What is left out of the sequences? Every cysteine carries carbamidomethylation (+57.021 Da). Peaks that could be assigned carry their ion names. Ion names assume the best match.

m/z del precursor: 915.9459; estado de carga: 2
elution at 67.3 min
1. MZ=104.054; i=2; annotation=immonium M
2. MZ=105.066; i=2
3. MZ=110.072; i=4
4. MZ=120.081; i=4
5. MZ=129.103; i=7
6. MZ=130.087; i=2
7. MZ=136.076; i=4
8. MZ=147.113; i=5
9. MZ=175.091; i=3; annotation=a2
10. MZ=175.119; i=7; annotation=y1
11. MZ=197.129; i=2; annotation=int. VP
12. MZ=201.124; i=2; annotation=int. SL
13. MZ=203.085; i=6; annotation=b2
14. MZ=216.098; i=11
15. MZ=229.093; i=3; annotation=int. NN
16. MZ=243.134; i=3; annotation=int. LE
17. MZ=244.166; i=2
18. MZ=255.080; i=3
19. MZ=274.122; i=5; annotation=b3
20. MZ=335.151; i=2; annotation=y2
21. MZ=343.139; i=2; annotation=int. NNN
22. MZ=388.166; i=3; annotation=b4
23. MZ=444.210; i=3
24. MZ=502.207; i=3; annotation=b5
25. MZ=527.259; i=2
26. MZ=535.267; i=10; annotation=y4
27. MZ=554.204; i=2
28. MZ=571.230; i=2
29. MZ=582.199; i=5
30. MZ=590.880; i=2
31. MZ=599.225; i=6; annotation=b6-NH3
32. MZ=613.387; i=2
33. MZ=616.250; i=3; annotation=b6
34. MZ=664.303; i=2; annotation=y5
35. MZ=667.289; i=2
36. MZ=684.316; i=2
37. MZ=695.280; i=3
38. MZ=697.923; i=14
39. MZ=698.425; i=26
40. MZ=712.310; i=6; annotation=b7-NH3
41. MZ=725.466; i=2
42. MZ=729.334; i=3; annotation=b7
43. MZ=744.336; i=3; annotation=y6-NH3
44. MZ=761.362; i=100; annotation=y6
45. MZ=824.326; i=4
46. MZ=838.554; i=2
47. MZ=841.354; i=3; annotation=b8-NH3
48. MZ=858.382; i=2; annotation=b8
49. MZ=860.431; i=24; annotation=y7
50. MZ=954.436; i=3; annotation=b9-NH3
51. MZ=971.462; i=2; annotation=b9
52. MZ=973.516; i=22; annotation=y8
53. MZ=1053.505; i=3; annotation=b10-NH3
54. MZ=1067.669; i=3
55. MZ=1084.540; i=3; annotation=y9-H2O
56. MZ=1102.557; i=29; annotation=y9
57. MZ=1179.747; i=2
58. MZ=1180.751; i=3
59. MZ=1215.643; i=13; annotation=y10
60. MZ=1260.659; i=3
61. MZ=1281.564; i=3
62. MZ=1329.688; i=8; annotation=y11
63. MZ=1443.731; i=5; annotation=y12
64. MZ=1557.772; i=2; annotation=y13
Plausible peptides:
1) MAANNNLELVPESLCR (confidence 0.99)
Mods: only the fixed ones; Error: +0.5 ppm; Share of listed intensity explained: 69%; From protein: Protein flightless-1 homolog (FLII, Q13045); Protein's organism: Homo sapiens; Residues whose order the peaks leave open: M1-A2, S13-L14

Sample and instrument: The sample analysed here came from Homo sapiens. Conditions of this sample: material: bladder tissue; method: LC-MS/MS, Q Exactive HF. These are HCD spectra.